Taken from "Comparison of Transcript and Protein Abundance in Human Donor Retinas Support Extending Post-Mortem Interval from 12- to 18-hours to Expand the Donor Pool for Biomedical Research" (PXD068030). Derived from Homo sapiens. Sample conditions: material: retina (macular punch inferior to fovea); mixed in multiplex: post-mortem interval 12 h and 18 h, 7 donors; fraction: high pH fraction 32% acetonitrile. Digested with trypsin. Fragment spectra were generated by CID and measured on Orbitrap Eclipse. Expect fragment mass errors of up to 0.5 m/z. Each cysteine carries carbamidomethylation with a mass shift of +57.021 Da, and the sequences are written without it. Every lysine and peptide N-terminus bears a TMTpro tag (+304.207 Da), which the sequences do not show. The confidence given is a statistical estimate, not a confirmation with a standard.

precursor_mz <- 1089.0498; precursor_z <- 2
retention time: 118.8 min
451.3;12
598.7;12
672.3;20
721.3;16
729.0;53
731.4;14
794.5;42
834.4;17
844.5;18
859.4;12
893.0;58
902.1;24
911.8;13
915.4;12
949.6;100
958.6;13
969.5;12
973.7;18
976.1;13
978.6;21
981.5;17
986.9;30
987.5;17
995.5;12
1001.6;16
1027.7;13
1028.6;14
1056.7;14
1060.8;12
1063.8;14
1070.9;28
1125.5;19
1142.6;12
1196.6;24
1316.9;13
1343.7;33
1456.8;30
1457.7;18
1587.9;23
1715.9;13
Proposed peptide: TATAAEEFAFLMQSLGW
ID confidence: 99%
Not ruled out: none found
Elemental formula: C94[13C]7H150N20[15N]2O29S
Calculated mass: 2176.0835 Da
Mass error: +0.7 ppm
Matched intensity: 24%
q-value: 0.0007
From protein: Retinol-binding protein 3 (RBP3, P10745)
Location: 545-561
Species: Homo sapiens
Termini: one end was not made by the enzyme
Peaks accounted for: 721.3 is y6 | 834.4 is y7 | 978.6 is b7 | 981.5 is y8 | 1125.5 is b8 | 1196.6 is b9 | 1343.7 is b10 | 1456.8 is b11 | 1587.9 is b12 | 1715.9 is b13